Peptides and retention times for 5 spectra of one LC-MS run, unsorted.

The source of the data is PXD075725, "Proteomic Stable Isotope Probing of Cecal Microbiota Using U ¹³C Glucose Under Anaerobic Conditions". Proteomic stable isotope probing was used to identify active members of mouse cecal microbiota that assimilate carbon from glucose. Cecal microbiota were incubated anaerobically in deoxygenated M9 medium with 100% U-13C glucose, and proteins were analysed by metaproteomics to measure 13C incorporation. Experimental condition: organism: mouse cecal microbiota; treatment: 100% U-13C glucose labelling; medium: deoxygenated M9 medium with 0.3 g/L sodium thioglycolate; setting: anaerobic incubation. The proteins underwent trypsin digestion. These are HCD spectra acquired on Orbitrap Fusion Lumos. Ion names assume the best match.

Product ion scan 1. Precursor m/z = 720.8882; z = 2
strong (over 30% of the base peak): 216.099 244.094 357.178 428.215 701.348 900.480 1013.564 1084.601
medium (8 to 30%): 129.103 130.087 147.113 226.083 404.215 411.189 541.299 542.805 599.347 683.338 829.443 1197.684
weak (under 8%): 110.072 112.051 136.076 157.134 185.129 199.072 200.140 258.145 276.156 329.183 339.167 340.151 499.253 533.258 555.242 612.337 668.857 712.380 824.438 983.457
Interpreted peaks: 129.103 = y1-H2O | 130.087 = y1-NH3 | 147.113 = y1 | 157.134 = int. IA-CO | 185.129 = int. IA | 200.140 = int. AK | 216.099 = a2 | 226.083 = b2-H2O | 244.094 = b2 | 258.145 = y2-H2O | 276.156 = y2 | 329.183 = a3 | 339.167 = b3-H2O | 340.151 = b3-NH3 | 357.178 = b3 | 404.215 = y4 | 411.189 = b4-NH3 | 428.215 = b4 | 533.258 = y5 | 541.299 = b5 | 542.805 = y11++ | 555.242 = int. PAEGAE | 599.347 = y12++ | 612.337 = b6 | 683.338 = y7-H2O | 701.348 = y7 | 712.380 = precursor-NH3++ | 829.443 = y8 | 900.480 = y9 | 1013.564 = y10 | 1084.601 = y11 | 1197.684 = y12
Putative peptide: NEIAIAKPAEGAEK
ID confidence: firm
tR = 13.9 min

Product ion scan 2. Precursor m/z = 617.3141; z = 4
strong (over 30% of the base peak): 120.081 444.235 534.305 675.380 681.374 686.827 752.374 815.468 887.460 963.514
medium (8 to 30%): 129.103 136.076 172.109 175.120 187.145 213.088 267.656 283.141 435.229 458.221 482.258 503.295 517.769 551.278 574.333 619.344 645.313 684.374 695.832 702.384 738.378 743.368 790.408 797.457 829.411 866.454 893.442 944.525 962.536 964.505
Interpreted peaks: 120.081 = immonium F | 136.076 = immonium Y | 175.120 = y1 | 267.656 = y4++ | 283.141 = int. PGQ | 482.258 = y8++ | 534.305 = y4 | 551.278 = b9++ | 645.313 = b11++ | 681.374 = y5 | 686.827 = b12-H2O++ | 695.832 = b12++ | 743.368 = b13-H2O++ | 752.374 = b13++ | 829.411 = b15++ | 866.454 = y7 | 963.514 = y8
Putative peptide: REDLEHLAHMGTLPGQFPYVR
ID confidence: firm
tR = 56.9 min

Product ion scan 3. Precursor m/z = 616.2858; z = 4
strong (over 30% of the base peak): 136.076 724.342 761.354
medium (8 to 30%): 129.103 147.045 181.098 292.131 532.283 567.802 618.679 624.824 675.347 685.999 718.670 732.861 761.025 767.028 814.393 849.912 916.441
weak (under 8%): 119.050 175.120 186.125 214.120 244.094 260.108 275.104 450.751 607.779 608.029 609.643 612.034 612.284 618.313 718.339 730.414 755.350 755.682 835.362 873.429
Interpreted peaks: 136.076 = immonium Y | 175.120 = y1 | 244.094 = int. QD | 275.104 = b2-NH3 | 292.131 = b2 | 450.751 = y7++ | 532.283 = y8++ | 567.802 = y9++ | 609.643 = y15+++ | 612.034 = precursor-NH3++++ | 612.284 = precursor-NH3++++ iso1 | 624.824 = y10++ | 675.347 = y11++ | 685.999 = y17+++ | 724.342 = y18+++ | 732.861 = y12++ | 767.028 = y19+++ | 814.393 = y13++ | 835.362 = b7 | 849.912 = y14++
Putative peptide: YQDNDKAYDTNAYTRPEIER
ID confidence: firm
tR = 23.3 min

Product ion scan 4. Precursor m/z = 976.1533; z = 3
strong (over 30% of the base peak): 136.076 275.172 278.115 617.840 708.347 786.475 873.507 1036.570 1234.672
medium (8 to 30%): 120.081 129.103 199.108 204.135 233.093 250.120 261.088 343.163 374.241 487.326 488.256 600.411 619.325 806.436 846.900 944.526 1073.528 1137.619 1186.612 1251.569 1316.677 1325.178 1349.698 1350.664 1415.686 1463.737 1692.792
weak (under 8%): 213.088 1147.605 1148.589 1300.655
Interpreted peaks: 120.081 = immonium F | 129.103 = y1-H2O | 136.076 = immonium Y | 199.108 = int. PT | 204.135 = y2 | 213.088 = int. PD | 250.120 = a2 | 261.088 = b2-NH3 | 275.172 = y3 | 278.115 = b2 | 343.163 = int. LND | 374.241 = y4 | 487.326 = y5 | 600.411 = y6 | 617.840 = y12++ | 786.475 = y8 | 846.900 = b15++ | 873.507 = y9 | 1036.570 = y10 | 1137.619 = y11 | 1234.672 = y12 | 1251.569 = b11 | 1316.677 = y25-NH3++ | 1325.178 = y25++ | 1349.698 = y13 | 1463.737 = precursor++ | 1692.792 = b15
Putative peptide: YNPDGSINKDFVLNDPTYSGEILVAGK
ID confidence: firm
tR = 66.5 min

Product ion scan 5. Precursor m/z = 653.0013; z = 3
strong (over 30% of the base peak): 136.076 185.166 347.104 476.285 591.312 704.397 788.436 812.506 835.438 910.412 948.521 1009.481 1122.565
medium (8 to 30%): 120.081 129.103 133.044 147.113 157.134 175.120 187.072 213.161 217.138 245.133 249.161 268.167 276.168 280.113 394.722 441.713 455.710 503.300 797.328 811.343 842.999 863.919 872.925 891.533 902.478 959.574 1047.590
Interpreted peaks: 133.044 = immonium C(cam) | 175.120 = y1 | 185.166 = a2 | 213.161 = b2 | 217.138 = int. IM-CO | 245.133 = int. IM | 276.168 = y2 | 347.104 = int. EC(+57.02)G | 455.710 = b8++ | 476.285 = y4 | 591.312 = y5 | 704.397 = y6 | 811.343 = b7 | 835.438 = y7 | 863.919 = y15-H2O++ | 872.925 = y15++ | 910.412 = b8 | 948.521 = y8 | 1009.481 = b9 | 1047.590 = y9 | 1122.565 = b10
Putative peptide: LVEC(+57.02)GHDVVIMLDSITR
ID confidence: firm
tR = 69.3 min